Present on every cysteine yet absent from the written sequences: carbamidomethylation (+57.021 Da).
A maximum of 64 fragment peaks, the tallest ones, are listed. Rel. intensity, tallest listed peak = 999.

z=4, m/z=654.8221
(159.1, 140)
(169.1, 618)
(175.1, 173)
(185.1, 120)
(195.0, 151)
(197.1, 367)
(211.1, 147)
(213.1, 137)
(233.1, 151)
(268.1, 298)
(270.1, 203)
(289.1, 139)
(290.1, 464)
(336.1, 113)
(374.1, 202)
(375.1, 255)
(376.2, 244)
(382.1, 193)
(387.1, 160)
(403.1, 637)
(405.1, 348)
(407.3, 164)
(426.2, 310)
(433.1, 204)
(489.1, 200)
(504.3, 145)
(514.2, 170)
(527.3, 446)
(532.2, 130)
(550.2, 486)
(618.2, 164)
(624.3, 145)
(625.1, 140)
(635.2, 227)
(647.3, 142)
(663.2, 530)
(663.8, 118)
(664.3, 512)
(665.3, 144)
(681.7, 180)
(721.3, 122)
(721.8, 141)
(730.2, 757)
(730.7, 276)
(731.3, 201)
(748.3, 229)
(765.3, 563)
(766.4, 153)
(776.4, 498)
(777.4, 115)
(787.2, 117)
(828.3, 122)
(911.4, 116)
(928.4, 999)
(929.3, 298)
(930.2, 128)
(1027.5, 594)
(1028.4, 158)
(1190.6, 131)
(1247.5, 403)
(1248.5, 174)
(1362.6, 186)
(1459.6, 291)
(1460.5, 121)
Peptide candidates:
* [Carbamyl]-MDIFLLPVANPDGYVYTHTHNR, probability 90%
Mods: carbamylation on the N-terminus
Backbone bonds with an ion: 18 of 21
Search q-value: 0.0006
Neutral mass: 2615.259 Da
Residues whose order the peaks leave open: M1-D2, P7-A9
Labelled peaks: y(1) 175.1; y(2) 289.1; y(3) 426.2; y(4) 527.3; y(5) 664.3; y(6) 765.3; y(7) 928.4; y(8) 1027.5; y(8) 2+ 514.2; y(9) 1190.6; y(10) 1247.5; y(10) 2+ 624.3; y(11) 1362.6; y(11) 2+ 681.7; y(12) 1459.6; y(12) 2+ 730.2; y(13) 2+ 787.2; b(2) 290.1; b(3) 403.1; b(4) 550.2; b(5) 663.2; b(6) 776.4; y(5)-NH3 647.3; y(7)-NH3 911.4; y(12)-H2O 2+ 721.3; b(4)-H2O 532.2; a(3) 375.1; a(5) 635.2; y(6)-NH3 or a(6) 748.3; y(5) isotope 665.3; y(6) isotope 766.4; b(6) isotope 777.4; y(7) isotope 929.3; y(8) isotope 1028.4; y(10) isotope 1248.5; y(12) isotope 1460.5

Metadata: Protein cleavage by trypsin. Fragmentation technique: HCD. Fragment tolerance: 0.5 m/z.